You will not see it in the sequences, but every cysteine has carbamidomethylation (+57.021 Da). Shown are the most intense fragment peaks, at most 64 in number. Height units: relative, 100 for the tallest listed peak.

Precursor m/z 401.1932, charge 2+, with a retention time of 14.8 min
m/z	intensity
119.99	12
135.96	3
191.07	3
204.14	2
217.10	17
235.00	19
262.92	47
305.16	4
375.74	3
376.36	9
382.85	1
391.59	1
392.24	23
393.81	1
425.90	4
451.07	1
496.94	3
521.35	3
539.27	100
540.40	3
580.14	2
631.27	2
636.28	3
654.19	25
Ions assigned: 204.14 [y2 +GK] | 305.16 [y3 +T] | 376.36 [y4 +A] | 539.27 [y5 +Y] | 654.19 [y6 +D] | 262.92 [b2 +FD] | 425.90 [b3 +Y] | 496.94 [b4 +A] | 521.35 [y5-H2O] | 636.28 [y6-H2O] | 580.14 [b5-H2O] | 235.00 [a2] | 392.24 [parent-H2O++] | 135.96 [imm Y] | 540.40 [y5 iso1]
Possible peptides:
#1 FDYATGK: 0.99
Elemental formula: C37H52N8O12
Mass error: +1.7 ppm
Share of listed intensity explained: 86%
Bonds covered: 5 of 6
Protein match: GGGtGRT protein (Amuc_1903, B2UNK1)
Taxon: Akkermansia muciniphila
Neutral mass: 800.372 Da
Residues whose order the peaks leave open: G6-K7

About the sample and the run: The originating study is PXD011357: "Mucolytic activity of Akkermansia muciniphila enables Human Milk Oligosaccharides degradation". The biological source of the sample is Akkermansia muciniphila ATCC BAA-835. The study asks whether Akkermansia muciniphila can grow on human milk and degrade human milk oligosaccharides using its mucin-degrading enzymes. Label-free proteomics compared cells grown in basal medium with purified mucin (15 h) against cells grown with 10% human milk (48 h), with 4 biological replicates each and each gel lane cut into three slices. Recorded for this sample: strain: Muc T (ATCC BAA-835); material: cells; genotype: wild type; medium: basal medium with 0.5% purified mucin; time: 15 h. Peptides were produced with trypsin as the protease. Data were collected with CID fragmentation on LTQ Orbitrap. Expect fragment mass errors of up to 0.5 m/z.